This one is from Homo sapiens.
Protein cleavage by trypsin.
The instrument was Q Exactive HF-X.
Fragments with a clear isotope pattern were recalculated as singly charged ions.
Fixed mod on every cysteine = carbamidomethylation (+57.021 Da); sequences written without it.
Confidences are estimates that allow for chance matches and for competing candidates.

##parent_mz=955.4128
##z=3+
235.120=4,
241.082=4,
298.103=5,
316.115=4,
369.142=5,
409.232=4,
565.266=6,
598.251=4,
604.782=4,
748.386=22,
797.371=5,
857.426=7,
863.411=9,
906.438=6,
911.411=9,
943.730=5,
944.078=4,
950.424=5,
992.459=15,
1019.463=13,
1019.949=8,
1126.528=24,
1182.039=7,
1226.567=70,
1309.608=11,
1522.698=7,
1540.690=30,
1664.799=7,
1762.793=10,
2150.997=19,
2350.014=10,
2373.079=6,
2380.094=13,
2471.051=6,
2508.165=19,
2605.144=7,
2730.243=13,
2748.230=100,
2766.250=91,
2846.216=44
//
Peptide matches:
- EEGAQTLEEDRAQT[Phospho]PHEDGGPQPHR (99%)
Modifications: phosphorylation on T14; Calculated mass: 2863.2159 Da; Precursor error: +0.2 ppm; Bonds covered: 9 of 24; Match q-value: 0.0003
Assigned peaks:
235.120: int PH
241.082: b2-H2O+
298.103: b3-H2O+
316.115: b3+
369.142: b4-H2O+
409.232: y3+
565.266: y10++
598.251: b6-H2O+
604.782: y11-H2O++
748.386: y7+
863.411: y8+
992.459: y9+
1019.463: y18-H3PO4++
1126.528: y20-H3PO4++
1226.567: y11+
1309.608: y12-H3PO4+
1540.690: b14-H3PO4+
1664.799: y15-H3PO4+
1762.793: y15+
2150.997: y19-H3PO4+
2350.014: y20+
2380.094: y21-H3PO4+
2508.165: y23-H3PO4+